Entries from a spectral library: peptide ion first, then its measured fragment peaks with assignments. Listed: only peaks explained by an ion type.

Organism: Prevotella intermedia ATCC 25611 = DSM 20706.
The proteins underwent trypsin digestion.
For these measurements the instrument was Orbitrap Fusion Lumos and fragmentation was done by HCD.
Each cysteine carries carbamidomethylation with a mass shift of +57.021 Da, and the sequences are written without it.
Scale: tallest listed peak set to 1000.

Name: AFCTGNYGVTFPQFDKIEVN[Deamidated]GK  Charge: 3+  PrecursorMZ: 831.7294
mz 120.080 abund 702 [F immonium]
mz 129.102 abund 137 [y1-H2O]
mz 133.043 abund 515 [C(cam) immonium]
mz 136.075 abund 88 [Y immonium]
mz 147.112 abund 74 [y1]
mz 191.117 abund 645 [a2]
mz 204.134 abund 425 [y2]
mz 219.112 abund 313 [b2]
mz 226.118 abund 136 [int PQ]
mz 234.090 abund 99 [int CT-CO]
mz 240.134 abund 89 [int GVT-H2O]
mz 258.144 abund 92 [int GVT]
mz 262.085 abund 67 [int CT]
mz 278.113 abund 67 [int NY]
mz 301.150 abund 56 [y3-H2O]
mz 308.106 abund 63 [int FC]
mz 319.161 abund 500 [y3]
mz 379.143 abund 176 [b3]
mz 418.230 abund 167 [y4]
mz 433.150 abund 73 [int CTGN]
mz 488.213 abund 75 [int PQFD]
mz 547.271 abund 117 [y5]
mz 616.307 abund 162 [int PQFDK]
mz 638.331 abund 499 [y11++]
mz 660.355 abund 108 [y6]
mz 711.866 abund 91 [y12++]
mz 729.392 abund 103 [int PQFDKI]
mz 762.388 abund 144 [y13++]
mz 788.449 abund 129 [y7]
mz 840.434 abund 195 [y15++]
mz 903.478 abund 134 [y8]
mz 921.963 abund 113 [y16++]
mz 1007.496 abund 166 [y18++]
mz 1050.544 abund 199 [y9]
mz 1058.019 abund 125 [y19++]
mz 1138.033 abund 62 [y20++]
mz 1178.611 abund 79 [y10]
mz 1257.639 abund 155 [y11-H2O]
mz 1275.655 abund 1000 [y11]
mz 1422.726 abund 154 [y12]
mz 1523.769 abund 172 [y13]
mz 1524.770 abund 189 [y13 isotope]
mz 1679.859 abund 82 [y15]
Probability correct: 0.99